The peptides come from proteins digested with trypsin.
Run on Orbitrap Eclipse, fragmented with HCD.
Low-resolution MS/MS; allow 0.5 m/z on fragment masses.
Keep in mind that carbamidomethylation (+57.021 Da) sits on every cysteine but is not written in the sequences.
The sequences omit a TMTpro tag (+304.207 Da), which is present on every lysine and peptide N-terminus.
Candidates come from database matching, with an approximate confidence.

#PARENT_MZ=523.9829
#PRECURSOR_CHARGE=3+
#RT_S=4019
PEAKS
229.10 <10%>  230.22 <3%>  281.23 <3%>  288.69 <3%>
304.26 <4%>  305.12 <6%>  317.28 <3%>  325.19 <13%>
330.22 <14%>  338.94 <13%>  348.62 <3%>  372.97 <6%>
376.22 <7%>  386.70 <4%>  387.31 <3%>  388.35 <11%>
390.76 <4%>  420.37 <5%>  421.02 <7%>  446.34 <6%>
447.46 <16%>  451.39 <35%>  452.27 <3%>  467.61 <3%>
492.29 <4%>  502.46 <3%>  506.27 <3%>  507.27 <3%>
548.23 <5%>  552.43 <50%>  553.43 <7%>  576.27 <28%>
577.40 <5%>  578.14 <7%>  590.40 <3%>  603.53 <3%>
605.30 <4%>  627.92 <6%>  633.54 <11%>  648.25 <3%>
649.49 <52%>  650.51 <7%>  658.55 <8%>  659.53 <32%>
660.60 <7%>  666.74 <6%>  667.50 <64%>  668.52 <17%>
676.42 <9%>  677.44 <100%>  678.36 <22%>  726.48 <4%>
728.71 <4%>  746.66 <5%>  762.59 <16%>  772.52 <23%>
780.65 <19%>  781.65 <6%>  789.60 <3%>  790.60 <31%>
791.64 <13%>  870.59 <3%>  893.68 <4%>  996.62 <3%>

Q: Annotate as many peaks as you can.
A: 451.39 y1, 552.43 y2, 667.50 y3, 780.65 y4, 893.68 y5, 576.27 b3, 677.44 b4, 790.60 b5, 330.22 b4-H2O^2+, 772.52 b5-H2O, 447.46 y5^2+ or b2, 649.49 y3-H2O or a4, 762.59 y4-H2O or a5, 577.40 b3 13C, 668.52 y3 13C, 678.36 b4 13C, 781.65 y4 13C, 791.64 b5 13C

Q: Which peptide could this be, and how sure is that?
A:
1. AAETIIDTK (prob. 0.99)

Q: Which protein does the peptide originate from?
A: DNA-directed RNA polymerase I subunit RPA49 (POLR1E, Q9GZS1), residues 171 to 179.

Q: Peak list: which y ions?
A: y1, y2, y3, y4 and y5.